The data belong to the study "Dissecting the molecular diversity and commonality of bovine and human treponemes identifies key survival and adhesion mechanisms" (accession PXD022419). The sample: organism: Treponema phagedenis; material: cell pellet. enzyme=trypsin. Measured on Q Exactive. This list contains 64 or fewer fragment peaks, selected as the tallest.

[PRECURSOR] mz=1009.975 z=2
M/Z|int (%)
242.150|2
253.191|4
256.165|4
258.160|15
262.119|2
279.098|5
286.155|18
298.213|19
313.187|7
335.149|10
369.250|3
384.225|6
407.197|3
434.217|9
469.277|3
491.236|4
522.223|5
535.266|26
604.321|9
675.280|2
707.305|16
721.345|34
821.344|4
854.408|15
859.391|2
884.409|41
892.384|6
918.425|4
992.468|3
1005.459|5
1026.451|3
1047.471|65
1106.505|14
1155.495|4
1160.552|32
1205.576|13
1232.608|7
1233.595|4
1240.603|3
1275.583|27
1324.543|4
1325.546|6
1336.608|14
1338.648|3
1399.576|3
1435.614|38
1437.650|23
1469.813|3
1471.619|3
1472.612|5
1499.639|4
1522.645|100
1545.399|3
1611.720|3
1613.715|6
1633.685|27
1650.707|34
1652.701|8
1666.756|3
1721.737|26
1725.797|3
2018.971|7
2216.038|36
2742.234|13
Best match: IALAQSC[Carbamidomethyl]DIYYWTVC[Carbamidomethyl]R (high)
Calculated mass: 2017.9390 Da
Share of listed intensity explained: 61%
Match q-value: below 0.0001
Protein: Penicillin-binding protein 2 (mrdA, A0A0B7GRU3)
Residues: 375-390
Observed mass: 2017.935 Da
Order not shown by the fragments: I1-L3, C15-R16
Peak labels:
256.165  ALA internal
298.213  b3
313.187  LAQ internal
335.149  y2
369.250  b4
384.225  ALAQ internal
434.217  y3
535.266  y4
721.345  y5
859.391  b8
884.409  y6
1047.471  y7
1160.552  y8
1275.583  y9
1435.614  y10
1522.645  y11
1633.685  y12-NH3
1650.707  y12
1721.737  y13
Further peaks fit a co-eluting peptide: VWYDFTPANAHLIVEDEGDGFKDMEK/3 at m/z 1009.47, with b2 286.155, y3 407.197, y4 522.223, y7 854.408, y9 1026.451, y10 1155.495, y12 1399.576, y14 1611.720